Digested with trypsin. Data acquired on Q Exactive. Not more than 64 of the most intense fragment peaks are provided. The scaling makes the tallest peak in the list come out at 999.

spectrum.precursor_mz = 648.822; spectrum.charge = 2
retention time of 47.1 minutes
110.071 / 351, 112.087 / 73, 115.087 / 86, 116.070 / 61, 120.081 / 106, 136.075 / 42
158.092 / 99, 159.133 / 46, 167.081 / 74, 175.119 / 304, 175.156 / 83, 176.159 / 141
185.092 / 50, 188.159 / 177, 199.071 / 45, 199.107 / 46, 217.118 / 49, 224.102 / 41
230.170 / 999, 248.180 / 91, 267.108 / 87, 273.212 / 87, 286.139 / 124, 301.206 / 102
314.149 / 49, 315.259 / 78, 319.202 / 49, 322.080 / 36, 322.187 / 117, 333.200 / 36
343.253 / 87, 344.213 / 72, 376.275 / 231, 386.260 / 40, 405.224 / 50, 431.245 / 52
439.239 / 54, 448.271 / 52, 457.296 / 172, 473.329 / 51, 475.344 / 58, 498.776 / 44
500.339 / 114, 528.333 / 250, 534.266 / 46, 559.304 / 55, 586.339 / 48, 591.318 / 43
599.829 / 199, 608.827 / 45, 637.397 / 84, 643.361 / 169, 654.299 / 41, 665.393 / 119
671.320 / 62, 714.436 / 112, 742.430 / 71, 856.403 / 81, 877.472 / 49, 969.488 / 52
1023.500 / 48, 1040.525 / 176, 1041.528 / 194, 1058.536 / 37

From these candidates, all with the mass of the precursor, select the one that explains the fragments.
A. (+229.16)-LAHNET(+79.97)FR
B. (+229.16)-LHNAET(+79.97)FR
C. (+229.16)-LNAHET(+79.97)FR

Answer C: (+229.16)-LNAHET(+79.97)FR. A count of matched b and y ions gives 5 for A, 5 for B and 7 for C.

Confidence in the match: confident, 99%
Peak annotations:
110.07,H immonium
112.09,R-NH3 immonium
120.08,F immonium
158.09,y1-NH3
175.12,y1
230.17,cleaved tag
315.26,a1
322.19,y2
333.20,b4++
343.25,b1
405.22,y3-H3PO4
439.24,b6-H3PO4++
457.30,b2
500.34,a3
528.33,b3
534.27,y4-H3PO4
599.83,parent-H3PO4++
637.40,a4
665.39,b4
671.32,y5-H3PO4
856.40,y7-H3PO4
877.47,b6-H3PO4